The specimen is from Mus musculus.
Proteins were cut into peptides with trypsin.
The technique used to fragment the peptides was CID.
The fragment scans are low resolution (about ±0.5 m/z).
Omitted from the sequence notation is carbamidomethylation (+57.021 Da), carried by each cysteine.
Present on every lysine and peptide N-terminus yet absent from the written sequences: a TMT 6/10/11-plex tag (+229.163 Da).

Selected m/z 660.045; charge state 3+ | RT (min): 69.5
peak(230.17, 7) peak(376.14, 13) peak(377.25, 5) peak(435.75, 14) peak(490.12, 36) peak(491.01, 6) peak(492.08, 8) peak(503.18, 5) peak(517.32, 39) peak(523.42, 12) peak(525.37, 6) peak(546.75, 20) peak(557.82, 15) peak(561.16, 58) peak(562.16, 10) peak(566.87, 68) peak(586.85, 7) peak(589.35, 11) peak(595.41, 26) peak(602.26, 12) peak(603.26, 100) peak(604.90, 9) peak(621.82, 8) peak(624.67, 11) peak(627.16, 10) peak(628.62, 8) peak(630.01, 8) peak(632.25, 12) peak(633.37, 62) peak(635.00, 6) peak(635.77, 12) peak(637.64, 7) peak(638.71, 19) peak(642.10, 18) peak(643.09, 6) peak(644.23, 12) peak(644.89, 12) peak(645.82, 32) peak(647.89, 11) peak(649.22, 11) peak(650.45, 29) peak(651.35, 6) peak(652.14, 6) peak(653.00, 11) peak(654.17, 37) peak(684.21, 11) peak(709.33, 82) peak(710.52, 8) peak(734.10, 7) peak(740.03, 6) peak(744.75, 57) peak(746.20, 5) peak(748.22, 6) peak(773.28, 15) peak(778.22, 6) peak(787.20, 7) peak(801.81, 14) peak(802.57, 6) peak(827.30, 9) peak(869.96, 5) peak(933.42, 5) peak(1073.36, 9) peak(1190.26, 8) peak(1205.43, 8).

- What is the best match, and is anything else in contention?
  DRESFPMILVANK - 98%

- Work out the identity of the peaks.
  603.26 (b8++); 709.33 (b10++); 561.16 (y3); 744.75 (b11++); 654.17 (precursor-H2O+++); 490.12 (y2); 546.75 (b7++); 557.82 (y8++); 773.28 (y5); 801.81 (b12++); 376.14 (y1); 602.26 (a3); 562.16 (y3 isotope); 630.01 (b3); 1205.43 (b8); 491.01 (y2 isotope)